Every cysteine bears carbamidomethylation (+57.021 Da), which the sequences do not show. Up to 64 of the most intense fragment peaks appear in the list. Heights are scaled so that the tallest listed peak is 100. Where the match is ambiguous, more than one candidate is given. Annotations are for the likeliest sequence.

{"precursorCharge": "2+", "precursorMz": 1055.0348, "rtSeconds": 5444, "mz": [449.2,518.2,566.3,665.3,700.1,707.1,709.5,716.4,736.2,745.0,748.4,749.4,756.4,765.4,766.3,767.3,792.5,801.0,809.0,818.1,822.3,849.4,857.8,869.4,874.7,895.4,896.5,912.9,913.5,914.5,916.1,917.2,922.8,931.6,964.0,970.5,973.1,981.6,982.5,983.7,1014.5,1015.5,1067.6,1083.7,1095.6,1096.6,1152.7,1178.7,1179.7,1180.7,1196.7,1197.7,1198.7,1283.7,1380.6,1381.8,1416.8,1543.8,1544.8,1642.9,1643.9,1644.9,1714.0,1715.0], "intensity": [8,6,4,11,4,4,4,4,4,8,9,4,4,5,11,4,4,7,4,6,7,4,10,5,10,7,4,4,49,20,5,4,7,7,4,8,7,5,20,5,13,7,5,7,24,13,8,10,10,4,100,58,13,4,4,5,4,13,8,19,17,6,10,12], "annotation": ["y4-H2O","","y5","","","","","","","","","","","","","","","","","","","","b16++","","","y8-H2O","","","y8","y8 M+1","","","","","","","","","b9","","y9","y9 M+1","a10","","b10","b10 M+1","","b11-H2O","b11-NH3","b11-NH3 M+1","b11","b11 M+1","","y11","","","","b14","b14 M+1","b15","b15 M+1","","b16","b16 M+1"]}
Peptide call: IIANDQGNRITPSYVAFTE (confidence 99%)
PTMs: none; Molecular formula: C93H145N25O31; Calculated mass: 2108.0538 Da; Bonds covered: 7 of 18; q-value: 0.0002; From protein: Endoplasmic reticulum chaperone BiP (bip1, P36604); Organism: Schizosaccharomyces pombe; Observed mass: 2108.055 Da

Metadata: The sample originates from Schizosaccharomyces pombe OY26. The sample: strain: oy26; material: whole cell lysate; extract: in-gel digest with GluC. Peptides were produced with Glu-C as the protease. How were the spectra acquired? On LTQ Orbitrap Elite, using CID. The fragment scans are low resolution (about ±0.5 m/z).